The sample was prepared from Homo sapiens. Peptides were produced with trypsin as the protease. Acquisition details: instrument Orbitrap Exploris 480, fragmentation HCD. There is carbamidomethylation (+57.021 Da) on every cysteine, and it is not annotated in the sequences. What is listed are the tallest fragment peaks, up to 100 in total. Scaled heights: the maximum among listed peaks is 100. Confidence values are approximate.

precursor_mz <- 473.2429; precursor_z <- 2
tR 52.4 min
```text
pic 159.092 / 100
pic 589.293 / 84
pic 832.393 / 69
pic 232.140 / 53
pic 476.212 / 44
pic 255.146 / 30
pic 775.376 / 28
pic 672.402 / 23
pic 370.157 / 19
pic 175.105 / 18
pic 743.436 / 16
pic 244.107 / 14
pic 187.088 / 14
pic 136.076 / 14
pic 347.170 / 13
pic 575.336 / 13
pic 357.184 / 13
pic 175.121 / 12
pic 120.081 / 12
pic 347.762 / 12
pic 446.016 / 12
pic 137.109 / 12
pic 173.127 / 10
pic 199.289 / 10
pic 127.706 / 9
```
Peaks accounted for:
175.121	y1
232.140	y2
347.170	y3
476.212	y4
589.293	y5
775.376	y6
832.393	y7
244.107	GW internal
159.092	imm W
Call: LGWLEDGR (prob. 99%)
Precursor error: -0.4 ppm
Intensity explained: 64%
Bond coverage: 7 of 7
Source protein: Peroxisomal acyl-coenzyme A oxidase 2 (ACOX2, Q99424)
Position in protein: 94-101
Taxon: Homo sapiens
Precursor neutral mass: 944.471 Da
Order taken from the database: none